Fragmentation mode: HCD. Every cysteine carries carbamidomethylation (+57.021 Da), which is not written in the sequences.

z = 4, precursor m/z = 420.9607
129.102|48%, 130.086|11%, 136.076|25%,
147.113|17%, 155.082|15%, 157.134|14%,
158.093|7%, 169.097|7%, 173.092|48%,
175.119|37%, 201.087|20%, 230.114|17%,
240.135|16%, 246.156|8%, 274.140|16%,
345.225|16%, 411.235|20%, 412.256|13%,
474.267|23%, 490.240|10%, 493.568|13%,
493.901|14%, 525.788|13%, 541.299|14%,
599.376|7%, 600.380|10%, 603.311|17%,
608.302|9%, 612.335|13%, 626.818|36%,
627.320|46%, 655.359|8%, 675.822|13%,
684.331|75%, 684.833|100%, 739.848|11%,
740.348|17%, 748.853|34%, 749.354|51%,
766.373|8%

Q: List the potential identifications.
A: IAEDSDRKYEEVAR, high

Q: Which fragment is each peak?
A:
136.076,immonium Y
157.134,a2
158.093,y1-NH3
173.092,internal AE-CO
175.119,y1
201.087,internal AE
246.156,y2
345.225,y3
474.267,y4
525.788,y8++
603.311,y5
626.818,y10++
627.320,y10++ isotope
675.822,y11-NH3++
684.331,y11++
684.833,y11++ isotope
739.848,y12-H2O++
740.348,y12-H2O++ isotope
748.853,y12++
749.354,y6-NH3
766.373,y6

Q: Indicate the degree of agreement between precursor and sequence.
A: m/z (calc) = 420.9601; error = +1.3 ppm.

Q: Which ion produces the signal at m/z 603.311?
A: The peak at m/z 603.311 is the ion y5, which here means the last 5 residues (EEVAR), charge 1+.

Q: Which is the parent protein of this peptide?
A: Tropomyosin beta chain (TPM2, P07951), residues 154 to 167.

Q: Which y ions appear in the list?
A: y1, y2, y3, y4, y5, y6, y8, y10, y11 and y12.